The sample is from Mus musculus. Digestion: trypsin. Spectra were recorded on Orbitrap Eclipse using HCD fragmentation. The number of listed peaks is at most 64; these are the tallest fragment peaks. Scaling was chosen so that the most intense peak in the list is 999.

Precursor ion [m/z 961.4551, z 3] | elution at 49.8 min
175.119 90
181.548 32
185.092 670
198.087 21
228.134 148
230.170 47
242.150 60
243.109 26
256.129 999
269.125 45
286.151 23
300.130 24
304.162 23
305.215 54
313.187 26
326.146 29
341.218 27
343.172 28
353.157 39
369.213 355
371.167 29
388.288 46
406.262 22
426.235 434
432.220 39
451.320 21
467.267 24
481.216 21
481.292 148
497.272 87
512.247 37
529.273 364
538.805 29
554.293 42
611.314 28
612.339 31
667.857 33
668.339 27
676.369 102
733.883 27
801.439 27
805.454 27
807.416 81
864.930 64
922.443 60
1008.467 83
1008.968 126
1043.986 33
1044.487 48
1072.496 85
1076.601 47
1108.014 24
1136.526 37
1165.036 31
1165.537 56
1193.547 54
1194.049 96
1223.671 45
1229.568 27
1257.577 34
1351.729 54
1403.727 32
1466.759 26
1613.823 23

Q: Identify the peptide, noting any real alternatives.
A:
1. [Acetyl]-AAALGAGGGAGAGDDDFDQFDK[TMTpro]PGAER: 99%

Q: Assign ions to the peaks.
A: 175.119 (y1); 185.092 (b2); 228.134 (a3); 242.150 (int ALG); 243.109 (int GAGG); 256.129 (b3); 286.151 (y2-H2O); 304.162 (y2); 305.215 (whole tag); 313.187 (int AALG); 341.218 (a4); 369.213 (b4); 426.235 (b5); 432.220 (y4); 481.292 (y6^2); 497.272 (b6); 512.247 (y5-NH3); 529.273 (y5); 538.805 (y7^2); 554.293 (b7); 611.314 (b8); 612.339 (y8^2); 667.857 (y9-NH3^2); 668.339 (b9); 676.369 (y9^2); 733.883 (y10^2); 807.416 (y11^2); 864.930 (y12^2); 922.443 (y13^2); 1008.467 (y15^2); 1008.968 (y15^2 13C); 1043.986 (y16^2); 1044.487 (y16^2 13C); 1072.496 (y17^2); 1076.601 (y7); 1108.014 (y18^2); 1136.526 (y19^2); 1165.036 (y20^2); 1165.537 (y20^2 13C); 1193.547 (y21^2); 1194.049 (y21^2 13C); 1223.671 (y8); 1257.577 (y23^2); 1351.729 (y9); 1466.759 (y10); 1613.823 (y11)

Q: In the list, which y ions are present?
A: y1, y2, y4, y5, y6, y7, y8, y9, y10, y11, y12, y13, y15, y16, y17, y18, y19, y20, y21 and y23.

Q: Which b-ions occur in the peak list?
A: b2, b3, b4, b5, b6, b7, b8 and b9.

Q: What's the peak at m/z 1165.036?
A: The peak at m/z 1165.036 comes from y20^2, that is, the last 20 residues (GGAGAGDDDFDQFDKPGAER), charge 2+.

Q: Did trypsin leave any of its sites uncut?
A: It has none.